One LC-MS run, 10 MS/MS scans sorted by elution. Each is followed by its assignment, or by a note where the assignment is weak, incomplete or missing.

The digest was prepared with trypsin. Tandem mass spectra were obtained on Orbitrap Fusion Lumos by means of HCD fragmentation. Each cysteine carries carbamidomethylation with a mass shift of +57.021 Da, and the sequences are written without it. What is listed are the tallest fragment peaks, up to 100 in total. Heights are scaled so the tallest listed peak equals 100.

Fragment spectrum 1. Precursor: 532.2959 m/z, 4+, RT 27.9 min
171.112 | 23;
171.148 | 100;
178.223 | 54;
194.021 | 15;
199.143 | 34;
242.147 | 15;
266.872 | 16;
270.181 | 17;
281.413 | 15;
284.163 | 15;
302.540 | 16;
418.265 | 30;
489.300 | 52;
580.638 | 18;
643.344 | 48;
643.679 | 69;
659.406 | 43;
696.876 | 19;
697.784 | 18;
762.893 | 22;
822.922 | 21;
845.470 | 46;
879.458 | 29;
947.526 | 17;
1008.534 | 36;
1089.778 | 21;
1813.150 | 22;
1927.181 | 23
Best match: VVAVLHDKQQYGEGIATAVK
Reliability: very strong
Other contenders: -
Modifications: none; Cleavages seen: 11 of 19
Fragment assignments: 418.265 = y4 | 489.300 = y5 | 659.406 = y7 | 845.470 = y9 | 1008.534 = y10 | 696.876 = y13²⁺ | 822.922 = y15²⁺ | 879.458 = y16²⁺ | 643.344 = y18³⁺ | 199.143 = b2 | 270.181 = b3 | 762.893 = b14²⁺ | 171.148 = a2 | 171.112 = int VA | 643.679 = y18³⁺ isotope

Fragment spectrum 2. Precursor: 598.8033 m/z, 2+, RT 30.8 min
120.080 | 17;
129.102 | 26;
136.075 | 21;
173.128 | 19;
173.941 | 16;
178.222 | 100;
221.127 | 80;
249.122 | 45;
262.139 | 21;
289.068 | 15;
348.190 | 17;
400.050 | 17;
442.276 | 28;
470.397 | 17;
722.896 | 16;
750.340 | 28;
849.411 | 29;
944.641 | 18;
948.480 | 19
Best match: TFVVTDNCIK
Reliability: strong
Other contenders: -
Modifications: only the fixed ones; Cleavages seen: 3 of 9
Fragment assignments: 750.340 = y6 | 849.411 = y7 | 948.480 = y8 | 249.122 = b2 | 348.190 = b3 | 129.102 = y1-H2O | 221.127 = a2 | 120.080 = F immonium

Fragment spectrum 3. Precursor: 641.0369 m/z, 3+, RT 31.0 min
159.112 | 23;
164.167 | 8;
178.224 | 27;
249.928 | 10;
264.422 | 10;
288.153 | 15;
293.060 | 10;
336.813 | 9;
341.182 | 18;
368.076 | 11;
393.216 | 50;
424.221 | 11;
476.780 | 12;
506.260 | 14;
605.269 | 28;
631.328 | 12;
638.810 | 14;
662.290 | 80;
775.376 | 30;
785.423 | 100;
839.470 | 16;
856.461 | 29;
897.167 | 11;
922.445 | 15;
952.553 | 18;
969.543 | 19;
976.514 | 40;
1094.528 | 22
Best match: LKAGVNANAILAPQQGVTR
Reliability: weak
Other contenders: -
Fragment assignments: 785.423 = y7 | 393.216 = y7²⁺ | 856.461 = y8 | 969.543 = y9 | 839.470 = b9 | 952.553 = b10 | 476.780 = b10²⁺

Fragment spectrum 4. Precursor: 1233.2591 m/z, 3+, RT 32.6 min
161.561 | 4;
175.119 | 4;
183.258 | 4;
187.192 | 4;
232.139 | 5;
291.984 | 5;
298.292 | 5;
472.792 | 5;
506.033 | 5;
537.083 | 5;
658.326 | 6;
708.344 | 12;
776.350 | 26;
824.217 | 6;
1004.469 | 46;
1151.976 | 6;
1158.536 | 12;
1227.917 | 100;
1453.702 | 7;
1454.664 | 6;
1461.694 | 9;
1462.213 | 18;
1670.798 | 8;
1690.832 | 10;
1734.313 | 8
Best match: QVLTQQYGVESSRVDSVGYGETRPVADNATEEGR
Reliability: weak
Other contenders: -
Fragment assignments: 175.119 = y1 | 232.139 = y2 | 776.350 = y7 | 1158.536 = y11 | 708.344 = y13²⁺ | 1004.469 = y19²⁺ | 1690.832 = b15

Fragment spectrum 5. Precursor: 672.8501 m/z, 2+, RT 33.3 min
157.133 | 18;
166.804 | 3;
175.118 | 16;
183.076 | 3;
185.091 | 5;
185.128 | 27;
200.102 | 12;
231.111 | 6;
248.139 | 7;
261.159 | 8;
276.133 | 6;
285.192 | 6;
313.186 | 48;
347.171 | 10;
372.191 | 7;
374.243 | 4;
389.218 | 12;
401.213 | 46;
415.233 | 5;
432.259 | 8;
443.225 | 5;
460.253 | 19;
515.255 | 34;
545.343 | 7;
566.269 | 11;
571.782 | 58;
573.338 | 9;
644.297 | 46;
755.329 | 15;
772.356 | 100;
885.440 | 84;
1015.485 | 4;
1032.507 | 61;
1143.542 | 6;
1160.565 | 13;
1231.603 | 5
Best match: LAQFLQENPER
Reliability: very strong
Other contenders: -
Modifications: none; Cleavages seen: 9 of 10
Fragment assignments: 175.118 = y1 | 401.213 = y3 | 515.255 = y4 | 644.297 = y5 | 772.356 = y6 | 885.440 = y7 | 443.225 = y7²⁺ | 1032.507 = y8 | 1160.565 = y9 | 1231.603 = y10 | 185.128 = b2 | 313.186 = b3 | 460.253 = b4 | 573.338 = b5 | 755.329 = y6-NH3 | 1015.485 = y8-NH3 | 1143.542 = y9-NH3 | 571.782 = y9-H2O²⁺ | 157.133 = a2 | 285.192 = a3 | 432.259 = a4 | 545.343 = a5 | 200.102 = int AQ | 248.139 = int QF-CO | 261.159 = int FL | 276.133 = int QF | 347.171 = int AQF | 389.218 = int QFL

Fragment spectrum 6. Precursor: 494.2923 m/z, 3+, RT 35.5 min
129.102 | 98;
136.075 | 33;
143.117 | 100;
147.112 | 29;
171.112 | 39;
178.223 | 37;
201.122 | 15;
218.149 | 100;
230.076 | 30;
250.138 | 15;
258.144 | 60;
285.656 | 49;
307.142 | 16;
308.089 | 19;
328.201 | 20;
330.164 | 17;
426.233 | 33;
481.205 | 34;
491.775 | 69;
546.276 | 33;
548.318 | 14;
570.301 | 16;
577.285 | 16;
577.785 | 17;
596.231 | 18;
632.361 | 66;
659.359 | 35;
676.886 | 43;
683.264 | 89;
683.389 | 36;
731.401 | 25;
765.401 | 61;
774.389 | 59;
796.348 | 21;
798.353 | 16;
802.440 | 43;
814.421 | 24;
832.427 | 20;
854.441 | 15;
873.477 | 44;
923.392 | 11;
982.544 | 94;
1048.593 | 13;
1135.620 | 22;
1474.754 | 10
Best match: KSGLLPWLRPDAK
Reliability: strong
Other contenders: -
Modifications: none; Cleavages seen: 5 of 12
Fragment assignments: 147.112 = y1 | 218.149 = y2 | 982.544 = y8 | 491.775 = y8²⁺ | 548.318 = y9²⁺ | 676.886 = y12²⁺ | 632.361 = b11²⁺ | 129.102 = y1-H2O | 201.122 = y2-NH3 | 258.144 = int SGL | 765.401 = int PWLRPD

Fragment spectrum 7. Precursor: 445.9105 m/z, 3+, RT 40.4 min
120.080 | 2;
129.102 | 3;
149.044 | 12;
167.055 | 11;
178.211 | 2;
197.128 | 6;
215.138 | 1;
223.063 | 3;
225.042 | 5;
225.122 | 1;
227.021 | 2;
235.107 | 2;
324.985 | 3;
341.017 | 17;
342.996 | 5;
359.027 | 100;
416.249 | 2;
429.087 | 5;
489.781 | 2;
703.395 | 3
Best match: EIDFKDLNTLK
Reliability: strong
Other contenders: -
Modifications: none; Cleavages seen: 3 of 10
Fragment assignments: 703.395 = y6 | 416.249 = y7²⁺ | 489.781 = y8²⁺ | 129.102 = y1-H2O | 225.122 = b2-H2O | 215.138 = a2 | 120.080 = F immonium

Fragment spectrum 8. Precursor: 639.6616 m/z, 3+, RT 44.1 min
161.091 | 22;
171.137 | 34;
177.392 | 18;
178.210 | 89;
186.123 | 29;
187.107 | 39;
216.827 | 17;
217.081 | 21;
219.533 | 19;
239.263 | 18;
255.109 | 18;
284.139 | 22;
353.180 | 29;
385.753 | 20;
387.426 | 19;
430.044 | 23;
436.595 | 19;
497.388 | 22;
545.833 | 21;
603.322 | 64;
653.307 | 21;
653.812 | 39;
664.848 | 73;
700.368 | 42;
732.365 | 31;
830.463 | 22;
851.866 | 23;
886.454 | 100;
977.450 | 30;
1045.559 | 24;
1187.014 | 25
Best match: TSSEIAPWTLVEANDKR
Reliability: strong
Other contenders: -
Modifications: none; Cleavages seen: 5 of 16
Fragment assignments: 603.322 = y5 | 732.365 = y6 | 1045.559 = y9 | 664.848 = y11²⁺ | 700.368 = y12²⁺ | 161.091 = a2

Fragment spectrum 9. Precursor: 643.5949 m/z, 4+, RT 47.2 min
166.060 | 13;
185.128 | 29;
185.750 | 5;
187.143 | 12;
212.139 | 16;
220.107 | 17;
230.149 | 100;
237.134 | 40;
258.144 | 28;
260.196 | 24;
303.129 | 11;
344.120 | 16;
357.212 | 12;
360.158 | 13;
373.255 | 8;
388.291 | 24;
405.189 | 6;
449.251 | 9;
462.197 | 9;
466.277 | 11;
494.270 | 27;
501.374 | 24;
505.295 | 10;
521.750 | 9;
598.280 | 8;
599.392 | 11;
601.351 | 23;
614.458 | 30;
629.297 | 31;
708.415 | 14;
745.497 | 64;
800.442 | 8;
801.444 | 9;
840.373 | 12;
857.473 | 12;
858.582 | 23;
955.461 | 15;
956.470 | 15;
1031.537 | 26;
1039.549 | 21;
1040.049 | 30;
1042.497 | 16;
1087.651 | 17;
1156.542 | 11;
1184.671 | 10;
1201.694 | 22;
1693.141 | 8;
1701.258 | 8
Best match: RDLSLDASNSPVDLGTAIAEIAKSK
Reliability: weak
Other contenders: -
Fragment assignments: 1201.694 = y12 | 601.351 = y12²⁺ | 708.415 = y14²⁺ | 800.442 = y16²⁺ | 857.473 = y17²⁺ | 1156.542 = b11 | 1184.671 = y12-NH3 | 521.750 = b10-NH3²⁺

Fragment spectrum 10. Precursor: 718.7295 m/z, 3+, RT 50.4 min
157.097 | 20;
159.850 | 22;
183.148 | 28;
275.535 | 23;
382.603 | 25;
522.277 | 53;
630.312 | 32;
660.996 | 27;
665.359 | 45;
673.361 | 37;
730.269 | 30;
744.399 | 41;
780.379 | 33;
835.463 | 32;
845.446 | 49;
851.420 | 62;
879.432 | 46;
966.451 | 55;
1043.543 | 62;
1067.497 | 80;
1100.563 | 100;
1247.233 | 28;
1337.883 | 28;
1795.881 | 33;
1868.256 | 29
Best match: GVATEIVVVSVGPTTAQEQLR
Reliability: strong
Other contenders: -
Modifications: none; Cleavages seen: 6 of 20
Fragment assignments: 673.361 = y5 | 744.399 = y6 | 845.446 = y7 | 1043.543 = y9 | 522.277 = y9²⁺ | 1100.563 = y10 | 157.097 = b2